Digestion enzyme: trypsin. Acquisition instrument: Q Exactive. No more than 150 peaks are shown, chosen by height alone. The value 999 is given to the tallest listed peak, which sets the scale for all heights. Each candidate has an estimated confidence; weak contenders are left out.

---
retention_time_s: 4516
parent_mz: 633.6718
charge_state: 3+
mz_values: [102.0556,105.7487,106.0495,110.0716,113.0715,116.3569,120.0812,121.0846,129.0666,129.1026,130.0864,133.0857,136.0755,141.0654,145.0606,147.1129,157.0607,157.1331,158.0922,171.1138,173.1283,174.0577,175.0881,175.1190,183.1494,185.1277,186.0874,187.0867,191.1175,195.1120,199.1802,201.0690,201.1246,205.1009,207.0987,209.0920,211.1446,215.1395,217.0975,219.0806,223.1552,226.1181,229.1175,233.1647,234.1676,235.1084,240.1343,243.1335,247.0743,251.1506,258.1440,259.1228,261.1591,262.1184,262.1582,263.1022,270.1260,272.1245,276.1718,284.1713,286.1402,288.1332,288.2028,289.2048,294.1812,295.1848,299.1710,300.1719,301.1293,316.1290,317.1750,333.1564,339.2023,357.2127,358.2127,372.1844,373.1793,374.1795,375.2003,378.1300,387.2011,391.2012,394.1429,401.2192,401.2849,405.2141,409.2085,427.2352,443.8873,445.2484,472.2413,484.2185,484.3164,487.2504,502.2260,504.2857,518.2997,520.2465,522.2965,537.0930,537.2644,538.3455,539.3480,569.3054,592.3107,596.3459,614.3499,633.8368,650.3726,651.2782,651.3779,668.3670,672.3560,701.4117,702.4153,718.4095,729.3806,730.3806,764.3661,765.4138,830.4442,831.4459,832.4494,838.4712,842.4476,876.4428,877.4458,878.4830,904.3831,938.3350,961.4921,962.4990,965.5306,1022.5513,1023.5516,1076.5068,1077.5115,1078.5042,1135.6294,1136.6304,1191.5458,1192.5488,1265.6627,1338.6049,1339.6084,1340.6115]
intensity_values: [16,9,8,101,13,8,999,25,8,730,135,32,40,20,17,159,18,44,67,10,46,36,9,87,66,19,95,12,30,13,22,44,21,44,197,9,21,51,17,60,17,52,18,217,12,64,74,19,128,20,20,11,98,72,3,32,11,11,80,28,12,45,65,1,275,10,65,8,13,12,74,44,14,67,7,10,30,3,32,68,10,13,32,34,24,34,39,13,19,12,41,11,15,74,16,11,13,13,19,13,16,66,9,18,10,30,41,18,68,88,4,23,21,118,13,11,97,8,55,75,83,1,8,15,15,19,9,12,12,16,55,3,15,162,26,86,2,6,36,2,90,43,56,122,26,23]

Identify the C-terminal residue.
Lysine (K)

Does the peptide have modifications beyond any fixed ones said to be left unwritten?
No, none.

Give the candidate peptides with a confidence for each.
MDFKELIGSLDKLDFK (high)

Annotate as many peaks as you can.
m/z 102.0556: imm. E
m/z 120.0812: imm. F
m/z 121.0846: imm. F iso1
m/z 129.1026: y1-H2O+
m/z 130.0864: y1-NH3+
m/z 147.1129: y1+
m/z 219.0806: a2+
m/z 240.1343: int(IGS-H2O)
m/z 247.0743: b2+
m/z 258.1440: int(IGS)
m/z 276.1718: y2-H2O+
m/z 294.1812: y2+
m/z 295.1848: y2+ iso1
m/z 357.2127: int(LDK)
m/z 358.2127: int(LDK) iso1
m/z 387.2011: int(FKE-H2O)
m/z 391.2012: y3-H2O+
m/z 394.1429: b3+
m/z 405.2141: int(FKE)
m/z 409.2085: y3+
m/z 472.2413: int(DKLD)
m/z 484.3164: int(KELI)
m/z 504.2857: y4-H2O+
m/z 518.2997: int(FKEL)
m/z 522.2965: y4+
m/z 651.2782: b5+
m/z 764.3661: b6+
m/z 765.4138: y6+
m/z 965.5306: y8+
m/z 1022.5513: y9+
m/z 1023.5516: y9+ iso1
m/z 1135.6294: y10+
m/z 1136.6304: y10+ iso1
Likely also present: LFNALFDDMEYHILR, charge 3, m/z 632.98; its peaks: y1+ 175.1190, b2+ 261.1591, y2+ 288.2028, b3+ 375.2003, y3+ 401.2849, y4+ 538.3455, y5+ 701.4117, y7+ 961.4921, y9+ 1191.5458